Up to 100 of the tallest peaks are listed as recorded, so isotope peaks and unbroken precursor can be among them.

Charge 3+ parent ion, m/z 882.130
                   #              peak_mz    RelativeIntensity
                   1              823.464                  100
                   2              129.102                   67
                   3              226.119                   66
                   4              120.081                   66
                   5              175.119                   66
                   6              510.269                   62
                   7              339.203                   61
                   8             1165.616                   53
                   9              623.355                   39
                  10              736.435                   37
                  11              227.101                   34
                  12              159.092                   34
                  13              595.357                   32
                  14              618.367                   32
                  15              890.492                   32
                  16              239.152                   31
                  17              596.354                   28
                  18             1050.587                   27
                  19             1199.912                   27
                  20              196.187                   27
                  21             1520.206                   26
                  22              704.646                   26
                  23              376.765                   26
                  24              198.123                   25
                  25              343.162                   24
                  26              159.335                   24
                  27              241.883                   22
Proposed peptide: KQPQLPESMQQALDNLSLLSFTR
Estimated confidence: good
Lower-ranked matches: none close
Modified residues: none
Calculated mass: 2643.3690 Da
Intensity explained: 69%
Protein match: Adenylate cyclase-like protein (PMI2360, B4EW48)
Measured neutral mass: 2643.368 Da
Order taken from the database: K1-L5, P6-L13, N15-L16, S20-T22
Ions assigned:
- 120.081: imm. F
- 175.119: y1
- 198.123: int. QP-CO
- 226.119: int. QP
- 227.101: int. PE
- 239.152: b2-H2O
- 339.203: int. PQL
- 343.162: int. LDN
- 510.269: y4
- 595.357: b5
- 623.355: y5
- 736.435: y6
- 823.464: y7
- 890.492: b8-H2O
- 1050.587: y9
- 1165.616: y10

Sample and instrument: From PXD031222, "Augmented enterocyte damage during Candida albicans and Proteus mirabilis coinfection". The study covers Candida albicans and Proteus mirabilis HI4320. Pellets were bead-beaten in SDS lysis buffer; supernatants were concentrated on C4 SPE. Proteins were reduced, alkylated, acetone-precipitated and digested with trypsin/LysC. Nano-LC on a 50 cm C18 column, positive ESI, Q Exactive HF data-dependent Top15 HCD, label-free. Proteolysis: trypsin. Run on Q Exactive HF.